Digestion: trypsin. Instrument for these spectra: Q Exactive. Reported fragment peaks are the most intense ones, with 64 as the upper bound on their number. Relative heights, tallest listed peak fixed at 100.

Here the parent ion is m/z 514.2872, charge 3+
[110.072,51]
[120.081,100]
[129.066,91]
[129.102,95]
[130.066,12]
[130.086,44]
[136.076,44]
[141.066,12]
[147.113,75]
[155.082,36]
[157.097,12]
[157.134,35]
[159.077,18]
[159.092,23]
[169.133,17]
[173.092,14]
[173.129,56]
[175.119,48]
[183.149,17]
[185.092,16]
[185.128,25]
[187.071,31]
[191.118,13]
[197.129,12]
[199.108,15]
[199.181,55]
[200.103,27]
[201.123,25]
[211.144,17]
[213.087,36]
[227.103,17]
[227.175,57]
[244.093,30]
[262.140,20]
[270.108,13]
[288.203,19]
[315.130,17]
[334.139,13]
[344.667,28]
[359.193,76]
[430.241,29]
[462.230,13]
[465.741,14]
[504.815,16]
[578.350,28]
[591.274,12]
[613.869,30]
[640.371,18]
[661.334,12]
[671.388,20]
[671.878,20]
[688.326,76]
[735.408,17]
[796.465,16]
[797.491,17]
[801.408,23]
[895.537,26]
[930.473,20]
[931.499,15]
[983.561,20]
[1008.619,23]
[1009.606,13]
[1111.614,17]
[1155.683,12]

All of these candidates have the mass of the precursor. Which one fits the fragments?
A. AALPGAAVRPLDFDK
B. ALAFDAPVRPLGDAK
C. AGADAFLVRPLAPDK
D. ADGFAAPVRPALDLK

AGADAFLVRPLAPDK, listed as C.

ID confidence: high, 99%
What each peak is: 120.081 = immonium F, 129.066 = b2+, 129.102 = y1-H2O+, 130.086 = y1-NH3+, 147.113 = y1+, 200.103 = b3+, 244.093 = int(GAD), 262.140 = y2+, 315.130 = b4+, 334.139 = int(DAF), 359.193 = y3+, 504.815 = y9++, 578.350 = y10++, 613.869 = y11++, 640.371 = y6+, 671.388 = y12++, 735.408 = y14++, 796.465 = y7+, 895.537 = y8+, 1008.619 = y9+, 1111.614 = b11+, 1155.683 = y10+